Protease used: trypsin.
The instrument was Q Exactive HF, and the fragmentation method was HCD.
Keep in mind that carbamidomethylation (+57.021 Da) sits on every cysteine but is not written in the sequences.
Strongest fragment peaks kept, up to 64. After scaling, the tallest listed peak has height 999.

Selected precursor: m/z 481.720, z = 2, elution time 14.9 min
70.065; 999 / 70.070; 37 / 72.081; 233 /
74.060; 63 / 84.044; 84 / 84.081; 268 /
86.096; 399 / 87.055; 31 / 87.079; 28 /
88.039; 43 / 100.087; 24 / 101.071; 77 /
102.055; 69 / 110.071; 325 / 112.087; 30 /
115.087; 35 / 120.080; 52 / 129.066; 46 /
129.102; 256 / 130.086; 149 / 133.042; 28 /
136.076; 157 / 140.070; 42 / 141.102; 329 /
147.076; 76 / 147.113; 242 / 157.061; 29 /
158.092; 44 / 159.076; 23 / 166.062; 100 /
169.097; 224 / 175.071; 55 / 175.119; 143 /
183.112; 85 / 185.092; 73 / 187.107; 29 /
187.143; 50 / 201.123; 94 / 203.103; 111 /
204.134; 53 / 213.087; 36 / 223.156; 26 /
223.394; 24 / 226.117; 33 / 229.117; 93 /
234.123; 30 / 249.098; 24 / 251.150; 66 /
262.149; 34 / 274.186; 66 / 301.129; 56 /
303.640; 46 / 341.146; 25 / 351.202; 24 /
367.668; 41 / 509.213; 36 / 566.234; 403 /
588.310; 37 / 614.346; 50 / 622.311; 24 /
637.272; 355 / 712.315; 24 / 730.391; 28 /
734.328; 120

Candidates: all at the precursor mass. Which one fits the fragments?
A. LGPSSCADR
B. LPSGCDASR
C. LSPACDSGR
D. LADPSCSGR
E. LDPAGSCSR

Result: E, LDPAGSCSR.

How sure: near certain, 99%
Labelled peaks: P immonium at 70.065; y5+ at 566.234; L/I immonium at 86.096; y6+ at 637.272; y1+ at 175.119; y7+ at 734.328; a2+ at 201.123; b2+ at 229.117; y1-NH3+ at 158.092; D immonium at 88.039; y7++ at 367.668; y4+ at 509.213; y2+ at 262.149; internal-PAG at 226.117; R-NH3 immonium at 112.087; C(cam) immonium at 133.042; internal-DPAG at 341.146